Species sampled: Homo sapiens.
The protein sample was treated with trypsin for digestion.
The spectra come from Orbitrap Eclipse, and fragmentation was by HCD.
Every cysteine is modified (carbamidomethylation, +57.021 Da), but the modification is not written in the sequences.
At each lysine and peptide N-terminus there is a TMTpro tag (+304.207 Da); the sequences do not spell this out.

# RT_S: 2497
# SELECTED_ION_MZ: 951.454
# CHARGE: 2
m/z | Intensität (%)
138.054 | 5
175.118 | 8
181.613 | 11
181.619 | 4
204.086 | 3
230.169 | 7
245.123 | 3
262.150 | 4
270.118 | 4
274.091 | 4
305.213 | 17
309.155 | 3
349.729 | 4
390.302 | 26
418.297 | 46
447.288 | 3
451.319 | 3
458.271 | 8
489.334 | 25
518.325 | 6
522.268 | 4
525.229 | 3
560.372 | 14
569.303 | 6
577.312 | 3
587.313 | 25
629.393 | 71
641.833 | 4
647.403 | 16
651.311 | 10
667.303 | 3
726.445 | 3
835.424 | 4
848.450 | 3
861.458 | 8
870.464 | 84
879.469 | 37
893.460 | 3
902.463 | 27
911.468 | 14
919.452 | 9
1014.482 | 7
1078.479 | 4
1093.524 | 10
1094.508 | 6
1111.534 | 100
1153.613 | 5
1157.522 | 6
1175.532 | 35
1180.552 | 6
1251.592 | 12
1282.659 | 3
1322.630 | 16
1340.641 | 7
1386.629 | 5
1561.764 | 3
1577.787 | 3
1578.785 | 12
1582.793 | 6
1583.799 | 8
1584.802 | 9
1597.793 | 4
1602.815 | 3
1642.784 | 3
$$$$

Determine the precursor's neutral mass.
Neutral mass: 1900.893 Da; formula: (m/z − 1.00728) × 2.

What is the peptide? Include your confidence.
IAAS[Phospho]PPNTDELM[Oxidation]SR (prob. 0.98)

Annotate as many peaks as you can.
175.12 y(1), 262.15 y(2), 522.27 y(4), 651.31 y(5), 1078.48 y(9), 1175.53 y(10), 418.30 b(1), 489.33 b(2), 560.37 b(3), 1251.59 b(9), 245.12 y(2)-NH3, 458.27 y(4)-CH4SO, 587.31 y(5)-CH4SO, 1014.48 y(9)-CH4SO, 1111.53 y(10)-CH4SO, 1157.52 y(10)-H2O, 1386.63 y(13)-H3PO4, 629.39 b(4)-H3PO4, 726.45 b(5)-H3PO4, 1153.61 b(9)-H3PO4, 1282.66 b(10)-H3PO4, 390.30 a(1), 902.46 precursor-H3PO4 2+, 919.45 precursor-CH4SO 2+, 309.16 internal-PPN, 525.23 internal-PPNTD, 305.21 whole tag

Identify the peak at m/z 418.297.
The ion b(1) gives the peak at m/z 418.297; it corresponds to the first residue (I), charge 1+.

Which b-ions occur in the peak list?
b1, b2, b3 and b9.

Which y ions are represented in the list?
y1, y2, y4, y5, y9 and y10.

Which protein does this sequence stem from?
TGF-beta-activated kinase 1 and MAP3K7-binding protein 2 (TAB2, Q9NYJ8), residues 369 to 382.